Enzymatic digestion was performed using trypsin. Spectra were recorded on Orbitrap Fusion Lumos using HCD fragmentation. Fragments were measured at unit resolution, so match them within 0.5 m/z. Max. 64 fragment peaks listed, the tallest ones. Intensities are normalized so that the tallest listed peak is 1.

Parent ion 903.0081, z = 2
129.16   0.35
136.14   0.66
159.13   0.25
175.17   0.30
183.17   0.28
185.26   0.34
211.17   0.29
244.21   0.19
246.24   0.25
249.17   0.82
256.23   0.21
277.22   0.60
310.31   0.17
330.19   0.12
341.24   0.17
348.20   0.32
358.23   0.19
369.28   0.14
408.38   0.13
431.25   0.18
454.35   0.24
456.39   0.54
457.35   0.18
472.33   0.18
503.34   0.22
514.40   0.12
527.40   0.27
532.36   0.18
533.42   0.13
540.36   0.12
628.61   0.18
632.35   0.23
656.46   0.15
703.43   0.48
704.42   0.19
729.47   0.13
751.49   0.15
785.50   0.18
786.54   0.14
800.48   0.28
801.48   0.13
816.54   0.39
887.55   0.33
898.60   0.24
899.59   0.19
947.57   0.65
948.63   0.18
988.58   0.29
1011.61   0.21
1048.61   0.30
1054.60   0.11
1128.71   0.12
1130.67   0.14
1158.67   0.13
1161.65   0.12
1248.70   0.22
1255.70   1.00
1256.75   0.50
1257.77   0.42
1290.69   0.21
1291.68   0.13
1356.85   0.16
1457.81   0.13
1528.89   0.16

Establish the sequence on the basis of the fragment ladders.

With a charge of 2+, the precursor at m/z 903.0081 amounts to 1804.002 Da as a neutral molecule.

y series, reading in from the C-terminus, initial value water plus a proton (19.018):
y2 246.24: +227.22 = a gap that fits A + R, or K/Q + V, or L/I + N (order open)
y4 456.39: +210.15 = a gap that fits L/I + P (order open)
y5 527.40: +71.01 = A
y6 656.46: +129.06 = E
y7 785.50: +129.04 = E
y8 898.60: +113.10 = L/I
y9 1011.61: +113.01 = L/I
y10 1158.67: +147.06 = F
y11 1255.70: +97.03 = P
y12 1356.85: +101.15 = T
y13 1457.81: +100.96 = T
y14 1528.89: +71.08 = A
From the final y ion to the full peptide (MH+): 276.12 = a gap that fits E + F, or E + M(+15.99), or L/I + Y (order open)

b fragments, read from the N-terminus, starting with one proton (1.007):
b2 277.22: +276.21 = a gap that fits E + F, or E + M(+15.99), or L/I + Y (order open)
b3 348.20: +70.98 = A

What the steps support is (276.21 Da)ATTPFLLEEA(210.15 Da)(227.22 Da); they leave the rest open. I and L are not distinguished.

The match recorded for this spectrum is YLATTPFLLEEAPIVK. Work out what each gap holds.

Gap 276.21 -> YL (276.147)
Gap 210.15 -> PI (210.137)
Gap 227.22 -> VK (227.163)
Total: 1804.002 Da calculated, 1804.002 Da from the precursor.

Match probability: 99%
Peak annotations: y1-H2O = 129.16; y2 = 246.24; a2 = 249.17; b2 = 277.22; b3-H2O = 330.19; y3-H2O = 341.24; b3 = 348.20; b4-H2O = 431.25; y4 = 456.39; y4+i = 457.35; y5 = 527.40; b5-H2O = 532.36; y11^2 = 628.61; y6 = 656.46; y13^2 = 729.47; y7 = 785.50; y8 = 898.60; y9 = 1011.61; y10 = 1158.67; y11 = 1255.70; y11+i = 1256.75; y12 = 1356.85; y13 = 1457.81; y14 = 1528.89